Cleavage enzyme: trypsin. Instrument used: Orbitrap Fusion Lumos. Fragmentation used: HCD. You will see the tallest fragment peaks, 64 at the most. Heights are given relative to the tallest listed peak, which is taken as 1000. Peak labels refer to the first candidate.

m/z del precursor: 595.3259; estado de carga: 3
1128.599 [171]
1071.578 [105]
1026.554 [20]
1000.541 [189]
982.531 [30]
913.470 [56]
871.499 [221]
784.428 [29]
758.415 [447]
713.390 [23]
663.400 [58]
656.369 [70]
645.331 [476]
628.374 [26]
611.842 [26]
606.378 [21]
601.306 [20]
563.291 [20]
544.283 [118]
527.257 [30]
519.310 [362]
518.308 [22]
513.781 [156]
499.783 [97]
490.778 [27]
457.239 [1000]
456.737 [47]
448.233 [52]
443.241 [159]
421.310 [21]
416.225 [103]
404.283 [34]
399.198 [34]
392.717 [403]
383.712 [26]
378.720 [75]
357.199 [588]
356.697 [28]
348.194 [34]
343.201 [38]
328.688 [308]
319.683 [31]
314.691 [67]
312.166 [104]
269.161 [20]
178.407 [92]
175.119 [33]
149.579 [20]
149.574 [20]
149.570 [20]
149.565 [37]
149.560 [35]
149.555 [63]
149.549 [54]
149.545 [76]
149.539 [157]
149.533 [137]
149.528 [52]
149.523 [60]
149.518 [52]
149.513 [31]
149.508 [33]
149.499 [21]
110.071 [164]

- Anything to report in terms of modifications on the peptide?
  Yes, namely a TMTpro tag on the N-terminus.

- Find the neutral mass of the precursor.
  The expression (m/z − 1.00728) × 3 evaluates to 1782.956 Da.

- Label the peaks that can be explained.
  175.119 (y1); 416.225 (y4); 544.283 (y5); 645.331 (y6); 758.415 (y7); 871.499 (y8); 1000.541 (y9); 1071.578 (y10); 1128.599 (y11); 404.283 (b1); 519.310 (b2); 656.369 (b3); 328.688 (b3++); 713.390 (b4); 357.199 (b4++); 784.428 (b5); 392.717 (b5++); 913.470 (b6); 457.239 (b6++); 1026.554 (b7); 513.781 (b7++); 312.166 (y3-NH3); 399.198 (y4-NH3); 527.257 (y5-NH3); 982.531 (y9-H2O); 319.683 (b3-H2O++); 348.194 (b4-H2O++); 383.712 (b5-H2O++); 448.233 (b6-H2O++); 611.842 (b9-H2O++); 628.374 (a3); 110.071 (immonium H)

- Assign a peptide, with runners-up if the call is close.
  [TMTpro]-VDHGAEIITQSPGR (99%)

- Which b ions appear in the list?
  b1, b2, b3, b4, b5, b6 and b7.

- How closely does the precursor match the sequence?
  Theoretical m/z = 595.3256, thus error = +0.5 ppm.